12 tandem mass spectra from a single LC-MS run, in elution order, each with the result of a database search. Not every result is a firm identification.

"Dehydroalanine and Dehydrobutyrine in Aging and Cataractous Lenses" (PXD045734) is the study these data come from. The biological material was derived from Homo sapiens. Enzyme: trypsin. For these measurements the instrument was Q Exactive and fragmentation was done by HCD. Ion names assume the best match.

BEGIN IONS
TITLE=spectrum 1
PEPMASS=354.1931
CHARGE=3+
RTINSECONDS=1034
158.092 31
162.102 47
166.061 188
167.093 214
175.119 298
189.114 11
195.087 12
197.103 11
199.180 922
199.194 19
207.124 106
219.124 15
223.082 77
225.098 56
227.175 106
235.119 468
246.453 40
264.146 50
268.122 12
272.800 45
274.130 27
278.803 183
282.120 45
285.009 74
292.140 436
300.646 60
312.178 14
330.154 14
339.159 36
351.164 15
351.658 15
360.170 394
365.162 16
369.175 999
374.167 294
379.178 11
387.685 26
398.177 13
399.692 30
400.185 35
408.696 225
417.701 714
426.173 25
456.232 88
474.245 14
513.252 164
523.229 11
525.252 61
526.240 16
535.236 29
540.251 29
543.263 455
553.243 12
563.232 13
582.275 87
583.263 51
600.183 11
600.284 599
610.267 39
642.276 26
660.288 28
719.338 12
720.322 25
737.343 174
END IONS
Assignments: 175.119 = y1, 456.232 = y3, 513.252 = y4, 600.284 = y5, 300.646 = y5++, 737.343 = y6, 369.175 = y6++, 246.453 = y6+++, 417.701 = y7++, 278.803 = y7+++, 474.245 = y8++, 227.175 = b2, 158.092 = y1-NH3, 582.275 = y5-H2O, 583.263 = y5-NH3, 719.338 = y6-H2O, 720.322 = y6-NH3, 360.170 = y6-H2O++, 408.696 = y7-H2O++, 199.180 = a2, 197.103 = internal-HS-CO, 207.124 = internal-PH-CO, 225.098 = internal-HS, 235.119 = internal-PH, 282.120 = internal-SH(+57.02), 426.173 = internal-SGSH(+57.02), 660.288 = internal-PHSGSH(+57.02)
Best candidate: LIPHSGSH(+57.02)R (confidence 55%); else none of these (confidence 45%)

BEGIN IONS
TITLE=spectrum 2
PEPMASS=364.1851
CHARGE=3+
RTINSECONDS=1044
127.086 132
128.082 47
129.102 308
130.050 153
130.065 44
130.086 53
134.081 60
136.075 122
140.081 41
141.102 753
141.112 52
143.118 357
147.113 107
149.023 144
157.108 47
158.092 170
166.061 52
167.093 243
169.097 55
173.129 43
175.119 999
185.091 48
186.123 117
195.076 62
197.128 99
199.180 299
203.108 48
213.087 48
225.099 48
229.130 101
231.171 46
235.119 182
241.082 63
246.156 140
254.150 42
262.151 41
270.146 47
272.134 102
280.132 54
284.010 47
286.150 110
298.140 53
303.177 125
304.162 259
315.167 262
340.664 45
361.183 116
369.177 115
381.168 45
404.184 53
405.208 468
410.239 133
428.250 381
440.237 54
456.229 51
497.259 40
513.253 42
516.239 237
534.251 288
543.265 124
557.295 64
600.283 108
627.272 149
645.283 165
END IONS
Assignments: 175.119 = y1, 304.162 = y2, 405.208 = y3, 203.108 = y3++, 534.251 = y4, 186.123 = b1, 315.167 = b2, 428.250 = b3, 557.295 = b4, 157.108 = y1-H2O, 158.092 = y1-NH3, 286.150 = y2-H2O, 516.239 = y4-H2O, 645.283 = y5-H2O, 298.140 = b2-NH3, 410.239 = b3-H2O, 270.146 = b4-H2O++
Best candidate: (+57.02)-KEIEETER (confidence 80%); else none of these (confidence 20%)

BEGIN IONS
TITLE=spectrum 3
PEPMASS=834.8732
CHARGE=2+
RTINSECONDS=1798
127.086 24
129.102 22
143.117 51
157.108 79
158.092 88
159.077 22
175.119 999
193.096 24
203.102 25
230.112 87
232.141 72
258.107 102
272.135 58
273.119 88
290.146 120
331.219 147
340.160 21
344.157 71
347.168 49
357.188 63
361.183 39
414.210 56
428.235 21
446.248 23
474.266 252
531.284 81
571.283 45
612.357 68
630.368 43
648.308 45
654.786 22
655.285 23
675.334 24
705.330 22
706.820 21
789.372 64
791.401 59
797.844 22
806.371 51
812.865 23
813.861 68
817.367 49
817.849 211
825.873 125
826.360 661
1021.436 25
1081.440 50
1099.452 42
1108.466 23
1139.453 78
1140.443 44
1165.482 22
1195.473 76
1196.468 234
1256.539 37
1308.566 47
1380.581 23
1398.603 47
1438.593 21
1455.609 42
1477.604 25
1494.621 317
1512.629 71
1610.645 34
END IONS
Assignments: 175.119 = y1, 290.146 = y2, 361.183 = y3, 474.266 = y4, 675.334 = y6, 1021.436 = y9, 1108.466 = y10, 1455.609 = y13, 414.210 = b3, 648.308 = b5, 705.330 = b6, 1081.440 = b9, 1195.473 = b10, 1308.566 = b11, 654.786 = b11++, 1494.621 = b13, 157.108 = y1-H2O, 158.092 = y1-NH3, 272.135 = y2-H2O, 273.119 = y2-NH3, 344.157 = y3-NH3, 571.283 = y5-NH3, 817.367 = y7-H2O, 1438.593 = y13-NH3, 1477.604 = b13-NH3, 825.873 = precursor-H2O++, 826.360 = precursor-NH3++, 655.285 = b11++ 13C
Best candidate: (+57.02)-RAEFSGEC(+57.02)SNLADR (confidence 55%); else RAE(+57.02)FSGEC(+57.02)SNLADR (confidence 10%); else none of these (confidence 35%)
The fragments leave the site open.

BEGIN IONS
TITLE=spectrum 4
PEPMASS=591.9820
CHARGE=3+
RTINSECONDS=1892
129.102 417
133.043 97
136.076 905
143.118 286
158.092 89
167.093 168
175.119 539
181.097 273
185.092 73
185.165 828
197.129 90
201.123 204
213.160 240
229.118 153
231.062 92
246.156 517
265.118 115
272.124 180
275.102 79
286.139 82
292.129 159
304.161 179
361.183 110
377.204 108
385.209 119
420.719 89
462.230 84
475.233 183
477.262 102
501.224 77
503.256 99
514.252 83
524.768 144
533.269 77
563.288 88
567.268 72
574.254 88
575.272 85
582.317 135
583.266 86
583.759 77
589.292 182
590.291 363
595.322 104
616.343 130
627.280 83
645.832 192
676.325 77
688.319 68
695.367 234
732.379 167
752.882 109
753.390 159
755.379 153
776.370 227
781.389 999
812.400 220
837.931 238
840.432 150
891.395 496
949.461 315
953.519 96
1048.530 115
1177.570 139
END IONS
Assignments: 175.119 = y1, 304.161 = y2, 627.280 = y4, 755.379 = y5, 812.400 = y6, 949.461 = y7, 475.233 = y7++, 1048.530 = y8, 524.768 = y8++, 1177.570 = y9, 589.292 = y9++, 645.832 = y10++, 695.367 = y11++, 752.882 = y12++, 781.389 = y13++, 837.931 = y14++, 213.160 = b2, 385.209 = b4, 158.092 = y1-NH3, 185.165 = a2, 201.123 = internal-EV-CO, 229.118 = internal-EV, 272.124 = internal-GDV, 286.139 = internal-LGD, 753.390 = y12++ 13C
Best candidate: VLGDVIEVHGKH(+57.02)EER (confidence 50%); else VLGDVIEVHGKHE(+57.02)ER (confidence 10%); else VLGDVIEVHGKHEE(+57.02)R (confidence 10%); else none of these (confidence 30%)
The fragments leave the site open.

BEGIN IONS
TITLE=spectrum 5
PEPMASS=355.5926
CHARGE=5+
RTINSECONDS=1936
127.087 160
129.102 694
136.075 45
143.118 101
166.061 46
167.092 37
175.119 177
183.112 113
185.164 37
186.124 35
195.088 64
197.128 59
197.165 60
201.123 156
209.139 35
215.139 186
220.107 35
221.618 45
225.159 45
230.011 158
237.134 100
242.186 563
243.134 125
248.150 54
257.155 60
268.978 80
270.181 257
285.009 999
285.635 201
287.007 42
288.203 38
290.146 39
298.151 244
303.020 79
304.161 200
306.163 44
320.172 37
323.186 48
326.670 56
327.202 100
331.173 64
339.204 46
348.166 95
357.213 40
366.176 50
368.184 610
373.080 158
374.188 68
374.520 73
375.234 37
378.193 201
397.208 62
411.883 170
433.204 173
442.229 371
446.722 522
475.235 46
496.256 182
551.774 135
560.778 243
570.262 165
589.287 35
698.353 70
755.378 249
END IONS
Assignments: 175.119 = y1, 304.161 = y2, 433.204 = y3, 570.262 = y4, 285.635 = y4++, 698.353 = y5, 755.378 = y6, 378.193 = y6++, 446.722 = y7++, 298.151 = y7+++, 496.256 = y8++, 331.173 = y8+++, 560.778 = y9++, 374.188 = y9+++, 411.883 = y10+++, 270.181 = b2, 327.202 = b3, 442.229 = b4, 551.774 = y9-H2O++, 129.102 = a1, 242.186 = a2, 167.092 = internal-HG-CO, 186.124 = internal-GK, 195.088 = internal-HG, 209.139 = internal-VH-CO, 215.139 = internal-IE-CO, 237.134 = internal-VH, 243.134 = internal-IE, 348.166 = internal-EVH-H2O, 366.176 = internal-EVH, 374.520 = y9+++ 13C
Best candidate: (+57.02)-VLGDVIEVHGKHEER (confidence 70%); else none of these (confidence 30%)

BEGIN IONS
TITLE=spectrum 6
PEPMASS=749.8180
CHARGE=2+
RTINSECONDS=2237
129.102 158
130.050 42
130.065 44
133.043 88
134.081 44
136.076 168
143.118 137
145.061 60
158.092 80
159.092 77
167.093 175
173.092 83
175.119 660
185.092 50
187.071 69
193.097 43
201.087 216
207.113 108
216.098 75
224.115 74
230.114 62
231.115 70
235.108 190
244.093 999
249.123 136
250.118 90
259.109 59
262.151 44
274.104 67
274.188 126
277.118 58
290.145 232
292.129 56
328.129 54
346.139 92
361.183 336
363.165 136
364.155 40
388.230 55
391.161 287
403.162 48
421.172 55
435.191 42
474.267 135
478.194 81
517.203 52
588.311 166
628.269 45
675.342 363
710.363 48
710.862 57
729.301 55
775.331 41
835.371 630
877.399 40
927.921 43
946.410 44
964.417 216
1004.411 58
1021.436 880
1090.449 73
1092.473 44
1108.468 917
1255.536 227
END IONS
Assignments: 175.119 = y1, 290.145 = y2, 361.183 = y3, 474.267 = y4, 588.311 = y5, 675.342 = y6, 835.371 = y7, 964.417 = y8, 1021.436 = y9, 1108.468 = y10, 1255.536 = y11, 628.269 = y11++, 244.093 = b2, 391.161 = b3, 478.194 = b4, 158.092 = y1-NH3, 946.410 = y8-H2O, 1004.411 = y9-NH3, 1090.449 = y10-H2O, 517.203 = b5-H2O, 216.098 = a2, 363.165 = a3, 145.061 = internal-SG, 187.071 = internal-GE, 207.113 = internal-FS-CO, 235.108 = internal-FS, 249.123 = internal-EF-CO, 259.109 = internal-EF-H2O, 274.104 = internal-SGE, 277.118 = internal-EF, 292.129 = internal-FSG, 421.172 = internal-EFSG, 133.043 = C(cam) immonium
Best candidate: (+43.01)-AEFSGEC(+57.02)SNLADR (confidence 90%)
Molecular formula: C59H91N19O25S
Precursor mass error: +4.0 ppm
Protein's organism: Homo sapiens

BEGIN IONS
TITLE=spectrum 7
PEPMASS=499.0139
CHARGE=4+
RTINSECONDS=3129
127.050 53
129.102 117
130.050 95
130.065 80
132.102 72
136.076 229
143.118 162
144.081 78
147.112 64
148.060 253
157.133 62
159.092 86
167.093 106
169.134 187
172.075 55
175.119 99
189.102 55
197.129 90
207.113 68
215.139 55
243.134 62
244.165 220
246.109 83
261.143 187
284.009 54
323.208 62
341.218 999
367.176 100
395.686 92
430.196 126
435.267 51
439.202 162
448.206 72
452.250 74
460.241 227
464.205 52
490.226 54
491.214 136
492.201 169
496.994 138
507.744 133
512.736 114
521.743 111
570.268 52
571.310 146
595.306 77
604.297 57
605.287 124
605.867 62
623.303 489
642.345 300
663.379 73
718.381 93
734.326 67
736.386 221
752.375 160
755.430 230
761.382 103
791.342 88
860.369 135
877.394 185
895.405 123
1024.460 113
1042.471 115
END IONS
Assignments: 147.112 = y1, 244.165 = y2, 341.218 = y3, 571.310 = y5, 642.345 = y6, 755.430 = y7, 895.405 = b7, 448.206 = b7++, 1042.471 = b8, 521.743 = b8++, 570.268 = b9++, 129.102 = y1-H2O, 323.208 = y3-H2O, 452.250 = y4-H2O, 491.214 = b3-H2O, 492.201 = b3-NH3, 246.109 = b3-H2O++, 604.297 = b4-H2O, 605.287 = b4-NH3, 734.326 = b5-NH3, 367.176 = b5-H2O++, 791.342 = b6-NH3, 395.686 = b6-H2O++, 877.394 = b7-H2O, 439.202 = b7-H2O++, 1024.460 = b8-H2O, 512.736 = b8-H2O++, 169.134 = internal-PV-CO, 197.129 = internal-PV, 215.139 = internal-LE-CO, 243.134 = internal-LE, 159.092 = W immonium
Best candidate: QWH(+57.02)LEGSFPVLATEPPK (confidence 60%); else (+57.02)-QWHLEGSFPVLATEPPK (confidence 15%); else none of these (confidence 25%)
The fragments leave the site open.

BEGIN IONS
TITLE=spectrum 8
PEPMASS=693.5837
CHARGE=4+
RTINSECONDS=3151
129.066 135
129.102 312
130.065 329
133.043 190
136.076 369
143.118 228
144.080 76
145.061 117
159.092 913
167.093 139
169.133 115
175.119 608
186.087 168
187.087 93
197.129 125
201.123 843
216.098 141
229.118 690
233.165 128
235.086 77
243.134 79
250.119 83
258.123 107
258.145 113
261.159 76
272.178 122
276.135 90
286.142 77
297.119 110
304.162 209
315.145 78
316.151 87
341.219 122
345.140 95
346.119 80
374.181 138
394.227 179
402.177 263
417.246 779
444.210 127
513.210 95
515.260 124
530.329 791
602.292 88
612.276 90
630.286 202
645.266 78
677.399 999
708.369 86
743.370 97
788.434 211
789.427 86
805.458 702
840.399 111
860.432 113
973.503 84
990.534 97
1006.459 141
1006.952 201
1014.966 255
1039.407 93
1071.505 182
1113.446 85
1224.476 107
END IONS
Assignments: 175.119 = y1, 304.162 = y2, 417.246 = y3, 530.329 = y4, 677.399 = y5, 805.458 = y6, 990.534 = y8, 840.399 = y13++, 1014.966 = y16++, 1071.505 = y17++, 229.118 = b2, 316.151 = b3, 444.210 = b5, 630.286 = b6, 743.370 = b7, 788.434 = y6-NH3, 394.227 = y6-H2O++, 973.503 = y8-NH3, 1006.459 = y16-NH3++, 612.276 = b6-H2O, 201.123 = a2, 602.292 = a6, 129.066 = internal-GA, 145.061 = internal-SG, 186.087 = internal-GQ, 216.098 = internal-SGA, 233.165 = internal-FI-CO, 243.134 = internal-LE, 258.123 = internal-AW, 261.159 = internal-FI, 276.135 = internal-QF, 315.145 = internal-GAW, 345.140 = internal-ESGA, 346.119 = internal-C(+57.02)GQ, 402.177 = internal-SGAW, 133.043 = C(cam) immonium, 136.076 = Y immonium, 159.092 = W immonium, 1006.952 = y16-NH3++ 13C
Best candidate: VESGAWIGYEH(+57.02)TSFC(+57.02)GQQFILER (confidence 65%); else none of these (confidence 35%)

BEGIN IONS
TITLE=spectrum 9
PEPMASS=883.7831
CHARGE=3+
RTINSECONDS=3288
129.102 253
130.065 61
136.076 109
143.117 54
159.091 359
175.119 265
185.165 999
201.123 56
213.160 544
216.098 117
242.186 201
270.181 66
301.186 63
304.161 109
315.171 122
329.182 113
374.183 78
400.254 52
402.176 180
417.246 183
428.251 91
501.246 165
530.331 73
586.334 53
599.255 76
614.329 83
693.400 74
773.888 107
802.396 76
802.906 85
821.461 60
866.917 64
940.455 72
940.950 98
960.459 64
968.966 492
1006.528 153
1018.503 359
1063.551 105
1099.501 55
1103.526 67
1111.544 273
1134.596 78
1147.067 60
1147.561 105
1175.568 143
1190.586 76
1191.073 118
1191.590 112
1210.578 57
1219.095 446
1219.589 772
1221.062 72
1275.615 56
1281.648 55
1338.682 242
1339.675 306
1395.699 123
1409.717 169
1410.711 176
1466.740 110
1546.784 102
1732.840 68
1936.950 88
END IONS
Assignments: 175.119 = y1, 304.161 = y2, 417.246 = y3, 530.331 = y4, 693.400 = y5, 821.461 = y6, 1006.528 = y8, 1134.596 = y9, 1281.648 = y10, 1338.682 = y11, 1409.717 = y12, 1546.784 = y13, 773.888 = y13++, 1732.840 = y14, 866.917 = y14++, 940.455 = y15++, 1936.950 = y16, 968.966 = y16++, 1018.503 = y17++, 1111.544 = y18++, 1147.067 = y19++, 1175.568 = y20++, 1219.095 = y21++, 1275.615 = y22++, 213.160 = b2, 428.251 = b5, 614.329 = b6, 960.459 = y16-NH3++, 1210.578 = y21-NH3++, 185.165 = a2, 400.254 = a5, 586.334 = a6, 201.123 = internal-LS, 216.098 = internal-SGA, 329.182 = internal-LSGA, 402.176 = internal-SGAW, 136.076 = Y immonium, 159.091 = W immonium, 940.950 = y15++ 13C, 1147.561 = y19++ 13C, 1219.589 = y21++ 13C, 1339.675 = y11 13C, 1410.711 = y12 13C
Best candidate: VLSGAWVGFE(+57.02)HAGFQGQQYILER (confidence 50%); else VLSGAWVGFEH(+57.02)AGFQGQQYILER (confidence 25%); else none of these (confidence 25%)
The fragments leave the site open.

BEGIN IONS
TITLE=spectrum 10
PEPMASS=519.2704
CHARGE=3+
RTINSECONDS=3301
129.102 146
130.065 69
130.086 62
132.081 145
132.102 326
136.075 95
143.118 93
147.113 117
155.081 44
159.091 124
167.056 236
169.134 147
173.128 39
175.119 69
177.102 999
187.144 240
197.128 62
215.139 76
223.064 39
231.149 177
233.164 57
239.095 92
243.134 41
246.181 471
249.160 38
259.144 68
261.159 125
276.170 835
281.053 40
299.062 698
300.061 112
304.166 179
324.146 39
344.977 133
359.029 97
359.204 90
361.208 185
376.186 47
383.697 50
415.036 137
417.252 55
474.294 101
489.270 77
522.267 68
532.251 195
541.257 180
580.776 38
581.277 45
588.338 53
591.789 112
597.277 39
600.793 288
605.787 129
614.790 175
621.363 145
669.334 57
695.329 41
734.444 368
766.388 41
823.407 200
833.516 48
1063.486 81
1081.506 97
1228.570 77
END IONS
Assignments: 132.102 = y1, 695.329 = b5, 1081.506 = b9, 541.257 = b9++, 1228.570 = b10, 614.790 = b10++, 1063.486 = b9-H2O, 532.251 = b9-H2O++, 605.787 = b10-H2O++, 159.091 = W immonium
Best candidate: DKQWHLEGSFPVL (confidence 50%); else none of these (confidence 50%)

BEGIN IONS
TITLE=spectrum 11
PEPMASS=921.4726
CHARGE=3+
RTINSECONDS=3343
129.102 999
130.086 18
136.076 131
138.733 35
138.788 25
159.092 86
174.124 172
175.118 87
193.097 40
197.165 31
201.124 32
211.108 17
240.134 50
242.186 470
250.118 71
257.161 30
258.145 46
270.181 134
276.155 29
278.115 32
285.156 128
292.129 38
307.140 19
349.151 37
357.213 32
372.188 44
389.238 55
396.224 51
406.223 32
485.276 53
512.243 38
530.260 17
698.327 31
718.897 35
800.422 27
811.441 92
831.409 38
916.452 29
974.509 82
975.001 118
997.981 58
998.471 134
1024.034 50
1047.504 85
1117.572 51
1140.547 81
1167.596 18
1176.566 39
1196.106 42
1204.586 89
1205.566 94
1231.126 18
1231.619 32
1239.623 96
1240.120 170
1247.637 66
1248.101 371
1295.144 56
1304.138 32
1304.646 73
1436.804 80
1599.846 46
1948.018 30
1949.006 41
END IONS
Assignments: 276.155 = y2, 389.238 = y3, 718.897 = y12++, 1599.846 = y13, 800.422 = y13++, 974.509 = y16++, 1024.034 = y17++, 1167.596 = y19++, 1196.106 = y20++, 1239.623 = y21++, 285.156 = b2, 372.188 = b3, 530.260 = b5, 130.086 = y1-NH3, 258.145 = y2-H2O, 1295.144 = y22-NH3++, 512.243 = b5-H2O, 698.327 = b6-H2O, 129.102 = a1, 257.161 = a2, 292.129 = internal-YQ, 349.151 = internal-GYQ, 136.076 = Y immonium, 159.092 = W immonium, 1240.120 = y21++ 13C
Best candidate: (+57.02)-VQSGTWVGYQYPGYRGLQYLLEK (confidence 35%); else none of these (confidence 65%)

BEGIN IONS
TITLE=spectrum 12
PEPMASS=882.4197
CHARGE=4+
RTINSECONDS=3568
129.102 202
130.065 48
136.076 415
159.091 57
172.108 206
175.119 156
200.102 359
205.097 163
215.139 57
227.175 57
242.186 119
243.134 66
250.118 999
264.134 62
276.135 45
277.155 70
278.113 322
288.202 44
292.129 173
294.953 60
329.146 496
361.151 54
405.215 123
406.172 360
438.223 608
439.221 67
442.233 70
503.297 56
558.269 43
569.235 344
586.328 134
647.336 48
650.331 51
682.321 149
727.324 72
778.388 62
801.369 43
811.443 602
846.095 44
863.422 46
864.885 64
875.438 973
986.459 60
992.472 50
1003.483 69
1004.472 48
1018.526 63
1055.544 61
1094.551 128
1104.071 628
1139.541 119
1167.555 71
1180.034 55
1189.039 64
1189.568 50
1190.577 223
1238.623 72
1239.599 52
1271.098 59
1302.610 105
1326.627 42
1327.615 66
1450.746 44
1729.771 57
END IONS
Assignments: 175.119 = y1, 288.202 = y2, 503.297 = y4, 650.331 = y5, 778.388 = y6, 875.438 = y7, 438.223 = y7++, 1167.555 = y18++, 278.113 = b2, 406.172 = b3, 569.235 = b4, 682.321 = b5, 1189.039 = b19++, 586.328 = y5-CH4SO, 811.443 = y7-CH4SO, 986.459 = y8-NH3, 1004.472 = b8-NH3, 1180.034 = b19-H2O++, 250.118 = a2, 215.139 = internal-LE-CO, 227.175 = internal-LL, 243.134 = internal-LE, 264.134 = internal-YQ-CO, 276.135 = internal-FQ, 277.155 = internal-YL, 292.129 = internal-YQ, 405.215 = internal-QYL, 136.076 = Y immonium, 159.091 = W immonium
Best candidate: (+57.02)-GYQYLLEPGDFRHWNEWGAFQPQM(+15.99)QSLR (confidence 40%); else none of these (confidence 60%)